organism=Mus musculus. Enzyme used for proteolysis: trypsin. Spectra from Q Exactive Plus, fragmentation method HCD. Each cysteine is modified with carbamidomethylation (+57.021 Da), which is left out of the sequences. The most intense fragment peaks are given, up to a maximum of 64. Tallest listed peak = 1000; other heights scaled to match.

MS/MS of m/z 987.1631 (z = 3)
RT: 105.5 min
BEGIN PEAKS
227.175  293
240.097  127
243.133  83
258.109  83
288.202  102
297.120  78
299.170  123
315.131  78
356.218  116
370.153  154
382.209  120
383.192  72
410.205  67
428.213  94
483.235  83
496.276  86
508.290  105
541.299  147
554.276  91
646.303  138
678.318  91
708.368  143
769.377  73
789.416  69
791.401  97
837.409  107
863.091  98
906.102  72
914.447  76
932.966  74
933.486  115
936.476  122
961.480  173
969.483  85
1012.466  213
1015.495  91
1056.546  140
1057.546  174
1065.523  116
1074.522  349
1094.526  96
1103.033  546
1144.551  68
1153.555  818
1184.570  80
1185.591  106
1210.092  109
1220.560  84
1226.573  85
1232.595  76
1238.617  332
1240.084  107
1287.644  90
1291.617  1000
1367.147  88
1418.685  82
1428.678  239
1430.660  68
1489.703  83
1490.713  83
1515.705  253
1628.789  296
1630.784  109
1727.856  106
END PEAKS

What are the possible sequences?
- LLEQGITGPEGHVLSHPEEVEAEAVYR | 0.99

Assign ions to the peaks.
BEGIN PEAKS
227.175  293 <b2>
240.097  127 <internal-EQ-H2O>
243.133  83 <internal-LE>
258.109  83 <internal-EQ>
288.202  102 <n/a>
297.120  78 <internal-EQG-H2O>
299.170  123 <internal-QGI>
315.131  78 <internal-EQG>
356.218  116 <b3>
370.153  154 <n/a>
382.209  120 <n/a>
383.192  72 <n/a>
410.205  67 <y7-H2O++>
428.213  94 <internal-LEQG>
483.235  83 <n/a>
496.276  86 <n/a>
508.290  105 <y4>
541.299  147 <b5>
554.276  91 <n/a>
646.303  138 <n/a>
678.318  91 <n/a>
708.368  143 <y6>
769.377  73 <n/a>
789.416  69 <n/a>
791.401  97 <n/a>
837.409  107 <y7>
863.091  98 <n/a>
906.102  72 <n/a>
914.447  76 <n/a>
932.966  74 <y16++>
933.486  115 <n/a>
936.476  122 <y8>
961.480  173 <y17++>
969.483  85 <n/a>
1012.466  213 <n/a>
1015.495  91 <n/a>
1056.546  140 <n/a>
1057.546  174 <n/a>
1065.523  116 <y9>
1074.522  349 <y19++>
1094.526  96 <y20-NH3++>
1103.033  546 <y20++>
1144.551  68 <y21-H2O++>
1153.555  818 <y21++>
1184.570  80 <n/a>
1185.591  106 <n/a>
1210.092  109 <y22++>
1220.560  84 <n/a>
1226.573  85 <n/a>
1232.595  76 <n/a>
1238.617  332 <y23++>
1240.084  107 <n/a>
1287.644  90 <n/a>
1291.617  1000 <y11>
1367.147  88 <y25++>
1418.685  82 <n/a>
1428.678  239 <y12>
1430.660  68 <n/a>
1489.703  83 <n/a>
1490.713  83 <n/a>
1515.705  253 <y13>
1628.789  296 <y14>
1630.784  109 <n/a>
1727.856  106 <y15>
END PEAKS

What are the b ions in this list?
b2, b3 and b5.

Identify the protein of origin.
Dihydropyrimidinase-related protein 4 (Dpysl4, O35098), residues 212 to 238.

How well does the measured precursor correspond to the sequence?
Calculated m/z 987.1647 implies an error of -1.6 ppm.